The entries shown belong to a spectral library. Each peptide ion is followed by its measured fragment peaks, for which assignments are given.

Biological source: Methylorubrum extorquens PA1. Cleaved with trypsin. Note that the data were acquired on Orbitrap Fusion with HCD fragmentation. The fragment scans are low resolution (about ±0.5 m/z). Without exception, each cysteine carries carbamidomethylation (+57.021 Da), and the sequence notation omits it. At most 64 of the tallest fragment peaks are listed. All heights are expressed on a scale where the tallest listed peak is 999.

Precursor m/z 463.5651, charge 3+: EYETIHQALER
MZ=866.64|INT=25 MZ=754.50|INT=105(y6 M+1) MZ=753.47|INT=235(y6) MZ=662.60|INT=34
MZ=618.37|INT=41 MZ=617.28|INT=106(y5 M+1) MZ=616.39|INT=541(y5) MZ=612.42|INT=26
MZ=599.35|INT=88 MZ=598.35|INT=75(y5-H2O) MZ=591.30|INT=51 MZ=548.98|INT=138(y9(2+))
MZ=539.97|INT=386(y9-H2O(2+)) MZ=531.93|INT=61 MZ=531.14|INT=135 MZ=522.02|INT=32
MZ=513.69|INT=25 MZ=489.25|INT=71(y4 M+1) MZ=488.29|INT=293(y4) MZ=487.12|INT=36
MZ=485.01|INT=37 MZ=484.34|INT=276(y8(2+)) MZ=480.39|INT=36 MZ=475.40|INT=39
MZ=444.85|INT=25 MZ=435.36|INT=46 MZ=433.69|INT=162(y7(2+)) MZ=430.14|INT=29
MZ=425.10|INT=91 MZ=417.22|INT=110(y3) MZ=404.03|INT=37 MZ=378.07|INT=50
MZ=377.23|INT=999(y6(2+)) MZ=376.11|INT=26 MZ=369.06|INT=27 MZ=368.30|INT=57
MZ=359.77|INT=232 MZ=352.20|INT=55 MZ=344.66|INT=33 MZ=342.07|INT=40
MZ=339.24|INT=34 MZ=334.08|INT=25 MZ=304.11|INT=101(y2) MZ=299.65|INT=46
MZ=292.97|INT=27 MZ=276.02|INT=27 MZ=275.09|INT=120(b2-H2O) MZ=266.07|INT=61
MZ=265.07|INT=139(a2) MZ=251.13|INT=93 MZ=248.06|INT=125 MZ=247.14|INT=756
MZ=231.10|INT=40 MZ=213.07|INT=54 MZ=203.12|INT=26 MZ=202.17|INT=62
MZ=187.12|INT=165 MZ=185.11|INT=30 MZ=175.06|INT=127(y1) MZ=158.04|INT=40(y1-NH3)
MZ=155.09|INT=35 MZ=137.18|INT=57 MZ=136.07|INT=391(immonium Y) MZ=110.29|INT=90
Chance of being right: 99%

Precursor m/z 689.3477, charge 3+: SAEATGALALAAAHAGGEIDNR
MZ=1294.98|INT=172 MZ=1181.83|INT=248(y12) MZ=1110.67|INT=248(y11) MZ=1110.04|INT=170
MZ=1077.52|INT=176 MZ=1039.54|INT=325(y10) MZ=1016.04|INT=294 MZ=1006.54|INT=206
MZ=968.57|INT=509(y9) MZ=955.13|INT=270 MZ=928.52|INT=370 MZ=890.58|INT=249
MZ=879.85|INT=335 MZ=859.96|INT=524 MZ=855.64|INT=234 MZ=854.69|INT=999(y18(2+))
MZ=852.09|INT=273 MZ=851.11|INT=491 MZ=832.65|INT=304 MZ=831.52|INT=275(y8)
MZ=827.45|INT=167 MZ=805.23|INT=579 MZ=804.31|INT=940(y17(2+)) MZ=795.59|INT=338
MZ=767.32|INT=173 MZ=760.45|INT=534(y7) MZ=748.38|INT=260 MZ=740.27|INT=776(y15(2+))
MZ=738.88|INT=299 MZ=732.59|INT=215 MZ=730.22|INT=179 MZ=722.16|INT=325
MZ=703.66|INT=258 MZ=683.80|INT=718 MZ=680.89|INT=514 MZ=675.31|INT=198
MZ=668.30|INT=187 MZ=654.77|INT=185 MZ=651.82|INT=590 MZ=649.31|INT=192
MZ=648.45|INT=202 MZ=647.68|INT=414(y13(2+)) MZ=591.33|INT=253(y12(2+)) MZ=588.21|INT=371(b7)
MZ=570.36|INT=210(b7-H2O or y18(3+)) MZ=567.56|INT=196 MZ=512.19|INT=167 MZ=484.90|INT=357(y9(2+))
MZ=479.80|INT=181 MZ=477.04|INT=180 MZ=467.10|INT=228 MZ=460.07|INT=221(b5)
MZ=448.30|INT=169 MZ=442.13|INT=258(b5-H2O) MZ=371.44|INT=202 MZ=359.22|INT=231(b4)
MZ=289.19|INT=648(y2) MZ=288.12|INT=625(b3) MZ=215.15|INT=346 MZ=201.08|INT=224
MZ=185.21|INT=261 MZ=158.99|INT=625(b2) MZ=131.18|INT=552(a2) MZ=129.22|INT=163
Chance of being right: 99%

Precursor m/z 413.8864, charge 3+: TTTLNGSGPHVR
MZ=855.46|INT=132 MZ=824.62|INT=279(y8 M+1) MZ=823.48|INT=585(y8) MZ=710.30|INT=195
MZ=709.50|INT=198(y7) MZ=653.41|INT=140 MZ=652.49|INT=162(y6) MZ=621.38|INT=136
MZ=620.21|INT=215 MZ=565.43|INT=372(y5) MZ=522.28|INT=163 MZ=521.36|INT=227
MZ=508.43|INT=285(y4) MZ=480.21|INT=128 MZ=476.42|INT=562 MZ=459.91|INT=130
MZ=433.05|INT=135 MZ=427.74|INT=246 MZ=407.88|INT=133 MZ=405.31|INT=127
MZ=403.84|INT=255 MZ=400.35|INT=177 MZ=395.24|INT=358 MZ=394.43|INT=147
MZ=385.89|INT=232 MZ=384.19|INT=192 MZ=382.33|INT=130 MZ=381.17|INT=172
MZ=379.24|INT=309 MZ=373.14|INT=138 MZ=368.38|INT=530 MZ=359.89|INT=155
MZ=355.77|INT=217 MZ=354.99|INT=251 MZ=345.29|INT=174 MZ=332.66|INT=193
MZ=326.43|INT=170 MZ=320.14|INT=149 MZ=312.92|INT=229 MZ=311.12|INT=168
MZ=301.84|INT=142 MZ=286.22|INT=203 MZ=283.13|INT=218 MZ=274.20|INT=225(y2)
MZ=258.35|INT=190 MZ=254.79|INT=163 MZ=235.24|INT=158 MZ=215.21|INT=369
MZ=203.17|INT=280(b2) MZ=200.92|INT=380 MZ=188.22|INT=212 MZ=187.09|INT=999
MZ=186.11|INT=150 MZ=185.07|INT=284 MZ=175.10|INT=620(y1) MZ=171.14|INT=143
MZ=161.06|INT=200 MZ=159.08|INT=213 MZ=158.13|INT=139 MZ=157.12|INT=541(y1-H2O)
MZ=138.21|INT=134 MZ=130.12|INT=843 MZ=129.12|INT=276 MZ=110.25|INT=187(immonium H)
Chance of being right: 99%

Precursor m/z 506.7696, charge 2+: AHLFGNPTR
MZ=805.55|INT=199(y7 M+1) MZ=804.55|INT=820(y7) MZ=692.46|INT=109(y6 M+1) MZ=691.38|INT=701(y6)
MZ=685.43|INT=128 MZ=672.05|INT=113 MZ=622.52|INT=93 MZ=616.58|INT=95
MZ=592.36|INT=79 MZ=573.23|INT=308 MZ=571.38|INT=87 MZ=544.24|INT=167(y5)
MZ=538.07|INT=210 MZ=537.07|INT=72 MZ=516.84|INT=80 MZ=504.20|INT=119
MZ=503.16|INT=292 MZ=501.87|INT=270 MZ=500.44|INT=375 MZ=498.28|INT=202
MZ=497.61|INT=96 MZ=489.35|INT=416 MZ=488.52|INT=86 MZ=487.38|INT=73(y4)
MZ=476.04|INT=115 MZ=474.34|INT=96 MZ=471.29|INT=170(y8(2+)) MZ=465.03|INT=87
MZ=453.46|INT=106 MZ=450.30|INT=89 MZ=449.29|INT=252 MZ=446.07|INT=93
MZ=444.25|INT=689 MZ=434.32|INT=77 MZ=433.03|INT=73 MZ=426.75|INT=86
MZ=420.98|INT=72 MZ=419.99|INT=72 MZ=403.24|INT=99 MZ=393.79|INT=67(y7-H2O(2+))
MZ=391.28|INT=96 MZ=384.05|INT=119 MZ=381.03|INT=80 MZ=380.07|INT=76
MZ=373.20|INT=95(y3) MZ=361.60|INT=167 MZ=356.04|INT=132 MZ=322.16|INT=319(b3)
MZ=292.47|INT=71 MZ=286.24|INT=79 MZ=285.62|INT=233 MZ=251.16|INT=74
MZ=227.07|INT=113 MZ=226.16|INT=77 MZ=209.13|INT=999(b2) MZ=201.03|INT=160
MZ=199.16|INT=98 MZ=192.07|INT=312 MZ=187.16|INT=142 MZ=185.20|INT=94
MZ=181.13|INT=230(a2) MZ=175.06|INT=297(y1) MZ=166.09|INT=95 MZ=129.30|INT=82
Chance of being right: 99%

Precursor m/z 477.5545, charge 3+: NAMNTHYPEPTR
MZ=900.72|INT=93 MZ=899.46|INT=111(y7) MZ=763.49|INT=109(y6 M+1) MZ=762.48|INT=455(y6)
MZ=728.50|INT=106 MZ=691.37|INT=121 MZ=663.93|INT=207 MZ=658.87|INT=190(y11(2+))
MZ=655.58|INT=170 MZ=647.29|INT=137 MZ=645.42|INT=501 MZ=636.74|INT=111
MZ=623.41|INT=316(y10(2+)) MZ=619.35|INT=105 MZ=615.17|INT=136 MZ=601.28|INT=109
MZ=600.25|INT=269(y5 M+1) MZ=599.32|INT=999(y5) MZ=584.79|INT=86 MZ=565.41|INT=101
MZ=558.23|INT=567(y9(2+)) MZ=551.63|INT=87 MZ=540.37|INT=96 MZ=518.46|INT=95
MZ=516.32|INT=90 MZ=505.54|INT=150 MZ=501.25|INT=387 MZ=496.40|INT=148
MZ=494.40|INT=84 MZ=484.30|INT=128(y4-H2O) MZ=475.33|INT=138 MZ=468.58|INT=101
MZ=466.30|INT=105 MZ=459.44|INT=164 MZ=456.25|INT=155 MZ=452.13|INT=90
MZ=450.83|INT=116 MZ=450.17|INT=88(y7(2+)) MZ=446.50|INT=117 MZ=427.96|INT=93
MZ=411.50|INT=101 MZ=378.47|INT=89 MZ=374.10|INT=99(y3 M+1) MZ=373.06|INT=546(y3)
MZ=371.63|INT=880 MZ=362.89|INT=140 MZ=353.04|INT=143 MZ=318.22|INT=96
MZ=311.09|INT=116 MZ=310.10|INT=100 MZ=304.33|INT=84 MZ=303.18|INT=101
MZ=300.42|INT=239 MZ=224.12|INT=146 MZ=199.10|INT=158 MZ=187.10|INT=93
MZ=186.09|INT=116 MZ=185.05|INT=236 MZ=181.83|INT=95 MZ=175.13|INT=372(y1)
MZ=158.15|INT=515(a2) MZ=157.16|INT=179(y1-H2O) MZ=141.06|INT=220 MZ=136.16|INT=125(immonium Y)
Chance of being right: 99%